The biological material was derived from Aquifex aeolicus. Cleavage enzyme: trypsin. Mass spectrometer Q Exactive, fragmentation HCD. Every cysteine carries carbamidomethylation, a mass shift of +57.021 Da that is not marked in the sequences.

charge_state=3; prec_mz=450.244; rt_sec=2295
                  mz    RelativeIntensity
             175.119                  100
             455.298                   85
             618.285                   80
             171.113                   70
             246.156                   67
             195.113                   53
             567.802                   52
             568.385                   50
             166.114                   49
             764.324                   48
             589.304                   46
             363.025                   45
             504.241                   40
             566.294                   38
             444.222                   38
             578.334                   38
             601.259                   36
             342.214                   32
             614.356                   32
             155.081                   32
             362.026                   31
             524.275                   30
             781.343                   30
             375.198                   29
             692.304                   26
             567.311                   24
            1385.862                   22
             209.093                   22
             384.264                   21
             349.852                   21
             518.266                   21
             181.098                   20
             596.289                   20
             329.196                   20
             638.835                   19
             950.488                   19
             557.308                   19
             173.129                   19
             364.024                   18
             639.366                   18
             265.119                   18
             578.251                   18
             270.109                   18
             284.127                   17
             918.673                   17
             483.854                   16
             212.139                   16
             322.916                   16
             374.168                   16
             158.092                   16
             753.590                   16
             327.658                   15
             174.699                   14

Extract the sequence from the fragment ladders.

Precursor: m/z 450.244; charge: 3+; neutral mass: 1347.710 Da.

Take water plus a proton (19.018) as the start and read the y series from the C-terminus:
y1 175.119: +156.101 = R
y2 246.156: +71.037 = A
y3 375.198: +129.042 = E
y4 504.241: +129.043 = E
y5 618.285: +114.044 = N
y6 781.343: +163.058 = Y
How far from the last y ion to MH+? 567.37 = an unresolved gap

Starting from a proton (1.007), the b series reads from the N-terminus:
b ion 342.214: +341.207 = an unresolved gap
b ion 455.298: +113.084 = L/I
b ion 568.385: +113.087 = L/I

Reading, N- to C-terminus: [gap 341.207]LLYNEEAR (unresolved stretches are given as masses). Any L could be I.

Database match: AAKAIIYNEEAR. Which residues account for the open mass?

The gap of 341.207 is AAKA, calculated 341.206.
Peptide mass: 1347.715 Da (calculated).

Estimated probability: 0.99
Fragment annotation:
158.09,y1-17
175.12,y1
246.16,y2
342.21,b4
375.20,y3
455.30,b5
504.24,y4
568.39,b6
601.26,y5-17
618.29,y5
764.32,y6-17
781.34,y6